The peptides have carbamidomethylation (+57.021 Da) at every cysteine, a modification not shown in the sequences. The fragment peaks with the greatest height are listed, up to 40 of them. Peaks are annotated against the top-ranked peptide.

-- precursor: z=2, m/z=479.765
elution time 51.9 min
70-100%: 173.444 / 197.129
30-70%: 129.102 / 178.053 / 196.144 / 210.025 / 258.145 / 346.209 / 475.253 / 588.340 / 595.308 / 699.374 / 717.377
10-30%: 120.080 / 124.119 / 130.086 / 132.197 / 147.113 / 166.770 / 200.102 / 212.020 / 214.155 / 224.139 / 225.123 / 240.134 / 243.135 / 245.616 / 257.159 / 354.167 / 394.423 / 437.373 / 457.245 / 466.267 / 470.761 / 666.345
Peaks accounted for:
147.113,y1 +K
346.209,y3 +AQ
475.253,y4 +E
588.340,y5 +L
717.377,y6 +E
129.102,y1-H2O
130.086,y1-NH3
257.159,y2-H2O
258.145,y2-NH3
457.245,y4-H2O
699.374,y6-H2O
224.139,b2-H2O
225.123,b2-NH3
354.167,b3-NH3
466.267,b4-H2O
595.308,b5-H2O
666.345,b6-H2O
214.155,a2
470.761,precursor-H2O²⁺
200.102,int. AQ
243.135,int. LE
Best candidate: QLELEAQK
Estimated probability: 99%
Alternatives: none close
Modified residues: none
Molecular formula: C41H71N11O15
Calculated monoisotopic mass: 957.5131 Da
Matched intensity: 58%
Source protein: TBC1 domain family member 31 (Tbc1d31, Q6NXY1)
Residues: 821-828
Protein's organism: Mus musculus
Neutral mass: 957.515 Da
Stretches of unproven order: Q1-L2, A6-Q7

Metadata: The sample is from Mus musculus. Conditions of this sample: material: testis lysate; treatment: SLX/SLXL1 antibody immunoprecipitation. Digestion enzyme: trypsin. Peptides were fragmented with HCD.